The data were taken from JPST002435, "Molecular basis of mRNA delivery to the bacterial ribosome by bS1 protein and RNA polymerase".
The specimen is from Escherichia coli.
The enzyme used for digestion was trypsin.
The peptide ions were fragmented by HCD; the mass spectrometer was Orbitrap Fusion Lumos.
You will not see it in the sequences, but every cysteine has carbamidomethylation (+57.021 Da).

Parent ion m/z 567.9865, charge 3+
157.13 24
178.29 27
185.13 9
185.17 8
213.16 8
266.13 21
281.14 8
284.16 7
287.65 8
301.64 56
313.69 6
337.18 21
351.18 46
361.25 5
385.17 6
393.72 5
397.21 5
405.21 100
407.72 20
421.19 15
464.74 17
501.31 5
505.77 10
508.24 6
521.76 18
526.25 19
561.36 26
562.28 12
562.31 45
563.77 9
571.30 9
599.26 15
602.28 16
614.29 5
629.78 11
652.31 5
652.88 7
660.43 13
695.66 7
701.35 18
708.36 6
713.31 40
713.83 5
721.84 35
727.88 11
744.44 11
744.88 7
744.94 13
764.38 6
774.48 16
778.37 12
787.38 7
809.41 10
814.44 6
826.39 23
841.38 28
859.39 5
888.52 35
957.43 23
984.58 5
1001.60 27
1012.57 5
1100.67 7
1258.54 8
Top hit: HQHQAVLNNVSLTLK (high, 99%)
Monoisotopic mass: 1700.9322 Da | Explained intensity: 42% | Bond coverage: 8 of 14 | Protein match: Nickel import ATP-binding protein NikE (nikE, Q8X4L6) | Protein positions: 22-36 | Neutral mass: 1700.938 Da | Residues the ladder does not order: H1-Q2, H3-A5, S11-L12, T13-K15
Explained peaks:
301.64 → b5 2+
351.18 → b6 2+
562.31 → p-NH3 3+
888.52 → y8
1001.60 → y9
561.36 → y5
266.13 → b2
407.72 → b7 2+
701.35 → b6
521.76 → b9 2+
464.74 → b8 2+
774.48 → y7
602.28 → b5
660.43 → y6
571.30 → b10 2+
185.17 → internal VL-CO
213.16 → internal VL
1100.67 → y10
814.44 → b7
385.17 → b3-H2O
361.25 → y3
984.58 → y9-NH3
501.31 → y9 2+